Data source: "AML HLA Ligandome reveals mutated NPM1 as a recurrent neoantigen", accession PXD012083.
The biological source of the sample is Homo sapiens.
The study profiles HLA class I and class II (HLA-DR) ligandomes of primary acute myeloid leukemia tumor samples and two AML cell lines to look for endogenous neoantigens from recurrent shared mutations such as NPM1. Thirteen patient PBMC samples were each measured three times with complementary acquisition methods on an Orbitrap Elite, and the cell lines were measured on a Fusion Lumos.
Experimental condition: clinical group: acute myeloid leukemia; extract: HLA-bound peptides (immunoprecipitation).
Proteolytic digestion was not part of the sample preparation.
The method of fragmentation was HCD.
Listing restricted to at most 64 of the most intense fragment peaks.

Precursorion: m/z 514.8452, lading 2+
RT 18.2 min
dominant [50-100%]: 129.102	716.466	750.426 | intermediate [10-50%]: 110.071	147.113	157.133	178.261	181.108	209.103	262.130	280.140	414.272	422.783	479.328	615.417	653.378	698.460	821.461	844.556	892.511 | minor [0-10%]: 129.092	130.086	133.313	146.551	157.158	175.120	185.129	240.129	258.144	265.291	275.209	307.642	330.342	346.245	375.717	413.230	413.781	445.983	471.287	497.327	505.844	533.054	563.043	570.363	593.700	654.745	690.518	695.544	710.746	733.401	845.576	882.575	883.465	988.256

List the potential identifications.
ALKTGIVAKK
Conf.: 99%

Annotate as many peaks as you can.
129.102  y1-18
716.466  y7
422.783  y8^2
844.556  y8
157.133  a2
615.417  y6
147.113  y1
414.272  b4
698.460  y7-18
479.328  y9^2
275.209  y2
130.086  y1-17
505.844  prec-18^2
882.575  b9
346.245  y3
413.781  y8-18^2
185.129  b2
471.287  b5